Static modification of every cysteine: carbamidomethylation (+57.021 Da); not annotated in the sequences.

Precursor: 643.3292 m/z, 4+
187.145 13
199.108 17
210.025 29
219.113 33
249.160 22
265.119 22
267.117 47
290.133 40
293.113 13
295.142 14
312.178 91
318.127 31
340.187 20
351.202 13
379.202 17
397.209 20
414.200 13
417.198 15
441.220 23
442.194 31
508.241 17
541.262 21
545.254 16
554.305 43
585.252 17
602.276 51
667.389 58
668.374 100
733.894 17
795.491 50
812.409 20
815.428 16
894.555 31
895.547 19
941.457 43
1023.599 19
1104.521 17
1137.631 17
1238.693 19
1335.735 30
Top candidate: WMVQGPLEYMPTNEVKLLEHR - high
Modified residues: none
Formula: C116H180N30O32S2
Calculated monoisotopic mass: 2569.2821 Da
Precursor error: +2.2 ppm
Bonds covered: 17 of 20
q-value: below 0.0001
Source protein: Major vault protein (LtaPh_0500700, A0A640KE01)
Residues: 354-374
Protein's organism: Leishmania tarentolae
Precursor neutral mass: 2569.288 Da
Order not fixed by the main ion series: W1-M2, P6-L7, H20-R21
Fragment matches: PT internal 199.108, EY-CO internal 265.119, a2 290.133, EY internal 293.113, y2 312.178, b2 318.127, PLE internal 340.187, GPLE internal 397.209, b3 417.198, y3 441.220, PTNE internal 442.194, PTNEV internal 541.262, b4 545.254, y4 554.305, b5-NH3 585.252, b5 602.276, y5 667.389, y11 2+ 668.374, y12 2+ 733.894, y6 795.491, b7 812.409, y13 2+ 815.428, y7 894.555, b8 941.457, y8 1023.599, b9 1104.521, y9 1137.631, y10 1238.693, y11 1335.735

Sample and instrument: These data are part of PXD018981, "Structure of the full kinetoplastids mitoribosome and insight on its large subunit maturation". The study covers Leishmania tarentolae and Trypanosoma cruzi cruzi. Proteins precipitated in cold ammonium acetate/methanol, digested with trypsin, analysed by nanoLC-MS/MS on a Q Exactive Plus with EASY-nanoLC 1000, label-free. The proteins were cleaved with trypsin. These are HCD spectra.